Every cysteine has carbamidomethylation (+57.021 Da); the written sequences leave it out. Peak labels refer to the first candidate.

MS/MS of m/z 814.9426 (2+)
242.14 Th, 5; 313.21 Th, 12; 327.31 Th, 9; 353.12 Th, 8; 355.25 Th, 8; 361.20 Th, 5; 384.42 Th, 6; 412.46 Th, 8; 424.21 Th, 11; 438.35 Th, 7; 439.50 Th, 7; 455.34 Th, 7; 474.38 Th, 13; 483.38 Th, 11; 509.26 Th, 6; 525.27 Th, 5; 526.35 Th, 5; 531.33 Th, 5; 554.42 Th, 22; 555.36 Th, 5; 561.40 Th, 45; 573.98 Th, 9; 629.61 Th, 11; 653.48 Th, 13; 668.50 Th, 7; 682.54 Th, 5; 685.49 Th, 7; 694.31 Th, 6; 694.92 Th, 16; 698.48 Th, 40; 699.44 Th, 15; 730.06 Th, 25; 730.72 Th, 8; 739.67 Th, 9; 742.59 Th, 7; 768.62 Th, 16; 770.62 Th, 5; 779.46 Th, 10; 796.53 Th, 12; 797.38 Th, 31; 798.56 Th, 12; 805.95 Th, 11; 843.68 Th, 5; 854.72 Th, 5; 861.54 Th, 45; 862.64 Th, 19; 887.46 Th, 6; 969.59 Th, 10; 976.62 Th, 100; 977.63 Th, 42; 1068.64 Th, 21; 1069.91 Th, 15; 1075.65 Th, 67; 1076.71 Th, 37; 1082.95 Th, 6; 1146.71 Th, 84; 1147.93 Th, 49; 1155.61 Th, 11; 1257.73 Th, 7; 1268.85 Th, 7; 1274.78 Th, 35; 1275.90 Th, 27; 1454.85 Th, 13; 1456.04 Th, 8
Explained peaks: 242.14 b3, 327.31 a4, 355.25 b4, 455.34 a5, 474.38 y4, 483.38 b5, 554.42 b6, 555.36 b6 M+1, 561.40 y5, 573.98 y10++, 653.48 b7, 685.49 y12-H2O++, 698.48 y6, 699.44 y6 M+1, 730.06 y13++, 768.62 b8, 770.62 y14-H2O++, 779.46 y14++, 805.95 prec-H2O++, 843.68 y7-H2O, 861.54 y7, 862.64 y7 M+1, 976.62 y8, 977.63 y8 M+1, 1068.64 b10, 1075.65 y9, 1076.71 y9 M+1, 1146.71 y10, 1155.61 b11, 1257.73 y11-NH3, 1274.78 y11, 1275.90 y11 M+1, 1454.85 b14, 1456.04 b14 M+1
Peptide candidates:
1. AVALQAVDYHSSLVR (almost certain, 99%)
Calculated monoisotopic mass: 1627.8682 Da; Precursor error: +1.5 ppm; Bond coverage: 12 of 14; Protein: Porin (MXAN_5855, Q1D031); Species: Myxococcus xanthus; Termini: one end was not made by the enzyme; Residues whose order the peaks leave open: S12-V14

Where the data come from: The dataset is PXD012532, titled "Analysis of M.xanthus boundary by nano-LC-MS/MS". The sample is from Myxococcus xanthus DK 1622. Sample conditions: strain: DK1622; material: colony cells from interaction zone; medium: CTT agar (1.5%); pairing: wild type with wild type (non-boundary); genotype: wild type. Proteins were digested with trypsin. The instrument was LTQ Orbitrap Velos, and the fragmentation method was CID. Fragment tolerance: 0.5 m/z.